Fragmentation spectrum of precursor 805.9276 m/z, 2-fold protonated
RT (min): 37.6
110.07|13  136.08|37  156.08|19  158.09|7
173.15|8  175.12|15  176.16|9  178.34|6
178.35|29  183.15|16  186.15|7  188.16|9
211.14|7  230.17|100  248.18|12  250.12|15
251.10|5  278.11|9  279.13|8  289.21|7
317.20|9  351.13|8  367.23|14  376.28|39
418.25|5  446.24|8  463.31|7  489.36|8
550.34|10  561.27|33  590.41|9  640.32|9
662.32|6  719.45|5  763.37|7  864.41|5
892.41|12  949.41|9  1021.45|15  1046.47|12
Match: [+229.1629]-SEDTTEETLK[+229.1629]
Confidence: 99%
Modified residues: a TMT 6/10/11-plex tag on the N-terminus and a TMT 6/10/11-plex tag on K10; Molecular formula: C62[13C]8H117N13[15N]2O27; Matched intensity: 47%; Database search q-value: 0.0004; Measured neutral mass: 1609.841 Da
Ion assignments: 376.28: y1; 489.36: y2; 590.41: y3; 719.45: y4; 317.20: b1; 446.24: b2; 561.27: b3; 662.32: b4; 763.37: b5; 892.41: b6; 1021.45: b7; 289.21: a1; 418.25: a2; 864.41: a6; 230.17: whole tag

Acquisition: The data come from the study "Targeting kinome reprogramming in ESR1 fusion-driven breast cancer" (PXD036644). Organisms in this study: Homo sapiens and Mus musculus. Experimental condition: material: patient-derived xenograft tumor; clinical group: ER-positive breast cancer; fraction: 05. Digestion was done with trypsin. The instrument in this experiment was LTQ Orbitrap; ions were fragmented by HCD.